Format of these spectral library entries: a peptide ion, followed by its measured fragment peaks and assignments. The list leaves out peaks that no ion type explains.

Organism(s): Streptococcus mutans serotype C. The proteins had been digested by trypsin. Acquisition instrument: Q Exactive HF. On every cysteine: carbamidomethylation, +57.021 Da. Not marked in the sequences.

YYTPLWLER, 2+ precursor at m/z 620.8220
86.0969/41 immonium L/I
102.0550/7 immonium E
136.0755/100 immonium Y
158.0923/3 y1-NH3
159.0916/4 immonium W
175.1187/18 y1
183.1494/12 int. PL-CO
211.1434/8 int. PL
265.1169/6 int. YT
287.1378/2 y2-NH3
294.1801/6 int. TPL-H2O
299.1384/72 a2
312.1910/2 int. TPL
327.1334/27 b2
397.2211/7 int. PLW
407.2363/10 y6²⁺
417.2449/9 y3
428.1789/2 b3
448.7506/6 y7-H2O²⁺
530.2863/2 y8-H2O²⁺
603.3236/32 y4
716.4091/19 y5
796.4375/2 y6-NH3
813.4608/91 y6
896.4926/2 y7-H2O
914.5090/40 y7
1060.5469/2 y8-NH3
ID confidence: almost certain

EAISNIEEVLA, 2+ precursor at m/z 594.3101
84.0448/5 immonium E-H2O
86.0967/100 immonium L/I
90.0552/2 y1
102.0551/16 a1
173.0913/4 a2
183.0767/3 b2-H2O
183.1124/2 int. IS-H2O
185.1642/4 int. VL-CO
201.0864/7 b2
201.1214/3 int. IS
202.0813/5 int. SN
203.1383/29 y2
213.1593/4 int. VL
228.1340/2 int. NI
229.1169/2 int. EV
241.0809/3 int. EE-H2O
243.1327/3 int. IE
259.0915/9 int. EE
296.1593/7 b3-H2O
297.1555/2 int. ISN-H2O
314.1694/3 b3
315.1647/7 int. ISN
340.1494/3 int. EEV-H2O
357.1770/2 int. NIE
358.1594/4 int. EEV
372.1747/4 int. IEE
383.1870/3 b4-H2O
444.2078/6 int. SNIE
486.2183/4 int. NIEE
497.2346/8 b5-H2O
498.2167/5 b5-NH3
515.2446/7 b5
600.3371/2 a6
610.3175/19 b6-H2O
611.3062/7 b6-NH3
628.3286/11 b6
739.3637/4 b7-H2O
740.3503/5 b7-NH3
757.3734/7 b7
868.4036/3 b8-H2O
869.3871/5 b8-NH3
886.4117/8 b8
ID confidence: almost certain

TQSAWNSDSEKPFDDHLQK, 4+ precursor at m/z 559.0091
159.0769/11 int. SA
159.0913/100 immonium W
213.0871/4 b2-NH3
216.0975/4 int. QS
230.1121/52 b2
251.1503/7 int. HL
257.1600/5 y2-H2O
258.1452/7 y2-NH3
275.1696/6 y2
299.1356/6 b3-H2O
317.1476/6 b3
368.1203/4 int. DDH
370.1685/7 b4-H2O
388.2541/8 y3
494.2365/23 int. DHLQ
525.3161/23 y4
564.2949/16 y9²⁺
640.3389/16 y5
672.3346/8 y11²⁺
725.3288/7 int. PFDDHL
755.3694/31 y6
773.3623/18 y13²⁺
821.3733/7 y14-H2O²⁺
821.8784/8 y14-NH3²⁺
830.3782/6 y14²⁺
902.4354/8 y7
981.4675/8 y8-H2O
999.4850/80 y8
ID confidence: almost certain